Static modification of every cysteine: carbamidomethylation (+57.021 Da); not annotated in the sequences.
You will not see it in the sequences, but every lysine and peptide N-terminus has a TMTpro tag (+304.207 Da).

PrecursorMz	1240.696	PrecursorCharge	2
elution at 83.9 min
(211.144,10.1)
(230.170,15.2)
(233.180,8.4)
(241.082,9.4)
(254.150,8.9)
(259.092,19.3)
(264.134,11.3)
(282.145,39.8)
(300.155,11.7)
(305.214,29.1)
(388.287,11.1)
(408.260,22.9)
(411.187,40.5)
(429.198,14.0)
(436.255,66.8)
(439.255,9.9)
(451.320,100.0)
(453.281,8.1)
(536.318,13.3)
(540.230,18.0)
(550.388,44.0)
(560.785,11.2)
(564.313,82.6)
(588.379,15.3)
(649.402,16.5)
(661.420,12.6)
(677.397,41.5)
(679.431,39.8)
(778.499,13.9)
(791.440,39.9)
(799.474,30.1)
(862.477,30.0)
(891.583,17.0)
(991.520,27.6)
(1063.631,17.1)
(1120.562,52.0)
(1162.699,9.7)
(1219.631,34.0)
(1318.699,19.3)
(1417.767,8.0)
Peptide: MQINAEEVVVGDLVEVK, secure
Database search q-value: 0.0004; Taxon: Rattus norvegicus
Annotated peaks: y1 451.320 | b2 564.313 | b1 436.255 | b7 1120.562 | y2 550.388 | b3 677.397 | b4 791.440 | y3 679.431 | b8 1219.631 | b5 862.477 | cleaved tag 305.214 | b6 991.520 | a1 408.260 | internal EE 259.092 | b9 1318.699 | y7 1063.631 | y5 891.583 | a3 649.402 | internal AEEV 429.198 | y4 778.499 | a2 536.318 | y3-H2O 661.420 | y8 1162.699 | internal EE-H2O 241.082 | b10 1417.767

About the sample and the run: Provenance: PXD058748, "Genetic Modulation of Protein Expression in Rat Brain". Sample: Rattus norvegicus. Digestion was done with trypsin. Spectra were recorded on Orbitrap Fusion using HCD fragmentation.